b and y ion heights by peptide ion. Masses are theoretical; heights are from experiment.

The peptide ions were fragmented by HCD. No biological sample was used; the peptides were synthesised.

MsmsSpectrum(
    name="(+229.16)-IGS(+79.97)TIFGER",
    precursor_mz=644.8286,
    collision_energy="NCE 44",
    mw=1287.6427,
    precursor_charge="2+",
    peak_mz=[175.12,304.16,343.25,361.18,400.28,508.25,621.34,668.32,722.38],
    relInt=[100,5,43,15,21,21,9,2,8],
    annotation=["y1","y2","b1","y3","b2","y4","y5","b4","y6"]
)

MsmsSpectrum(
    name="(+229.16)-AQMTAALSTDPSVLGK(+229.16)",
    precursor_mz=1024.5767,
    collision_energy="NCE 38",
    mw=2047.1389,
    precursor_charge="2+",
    peak_mz=[301.21,376.28,429.27,433.30,546.38,560.31,645.45,661.35,732.39,803.43,829.53,916.51,944.56,1003.54,1132.64,1219.62,1316.76],
    relInt=[19,18,33,35,25,22,6,33,30,51,100,18,4,9,10,31,5],
    annotation=["b1","y1","b2","y2","y3","b3","y4","b4","b5","b6","y6","b7","y7","b8","y9","b10","y11"]
)

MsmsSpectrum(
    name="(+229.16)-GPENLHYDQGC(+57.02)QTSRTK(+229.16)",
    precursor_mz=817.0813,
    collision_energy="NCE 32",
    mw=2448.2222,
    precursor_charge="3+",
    peak_mz=[287.19,376.28,439.24,477.32,513.29,578.29,627.33,642.31,647.84,705.35,740.41,786.89,855.41,877.47,911.96,949.56,968.98,1082.03,1109.59,1155.56,1166.61,1294.67,1409.70,1572.76,1709.82],
    relInt=[33,33,17,25,25,17,100,8,83,25,83,25,33,42,8,8,17,17,8,42,17,33,25,25,17],
    annotation=["b1","y1","b6^2","y2","b3","b8^2","b4","b9^2","y9^2","y10^2","b5","y11^2","y12^2","b6","y13^2","y6","y14^2","y16^2","y7","b8","y8","y9","y10","y11","y12"]
)

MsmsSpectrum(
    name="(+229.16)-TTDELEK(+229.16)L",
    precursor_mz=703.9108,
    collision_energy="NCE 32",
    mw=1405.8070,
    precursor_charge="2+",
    peak_mz=[331.22,432.27,489.36,547.29,618.40,638.36,676.34,731.49,789.42,860.53,918.46,975.56,1076.60],
    relInt=[32,12,43,100,20,90,37,23,18,65,35,12,29],
    annotation=["b1","b2","y2","b3","y3","b7^2","b4","y4","b5","y5","b6","y6","y7"]
)